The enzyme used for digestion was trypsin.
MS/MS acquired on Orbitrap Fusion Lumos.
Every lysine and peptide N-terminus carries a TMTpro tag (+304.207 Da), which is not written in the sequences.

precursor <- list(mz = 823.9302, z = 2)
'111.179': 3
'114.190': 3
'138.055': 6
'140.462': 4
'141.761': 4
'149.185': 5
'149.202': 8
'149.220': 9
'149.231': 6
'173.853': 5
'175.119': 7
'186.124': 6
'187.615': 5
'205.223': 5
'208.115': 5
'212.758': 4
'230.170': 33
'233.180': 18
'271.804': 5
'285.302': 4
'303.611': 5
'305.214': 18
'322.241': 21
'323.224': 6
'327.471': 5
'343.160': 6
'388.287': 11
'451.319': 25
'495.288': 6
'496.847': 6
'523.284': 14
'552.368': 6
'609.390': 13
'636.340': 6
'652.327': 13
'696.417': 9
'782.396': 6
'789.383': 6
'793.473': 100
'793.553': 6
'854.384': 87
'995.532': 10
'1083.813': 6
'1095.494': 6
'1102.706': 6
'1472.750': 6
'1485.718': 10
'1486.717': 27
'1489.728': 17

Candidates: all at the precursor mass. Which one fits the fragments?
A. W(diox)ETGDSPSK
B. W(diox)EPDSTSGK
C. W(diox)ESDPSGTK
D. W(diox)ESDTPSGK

C, which is W(diox)ESDPSGTK.

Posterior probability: 90%
Annotated peaks: {"y5": 793.473, "b4": 854.384, "y1": 451.319, "cleaved tag": 305.214, "b1": 523.284, "y3": 609.390, "b2": 652.327, "y7": 995.532, "y4": 696.417, "y2": 552.368, "a1": 495.288, "b7": 1095.494, "internal PSGT": 343.160}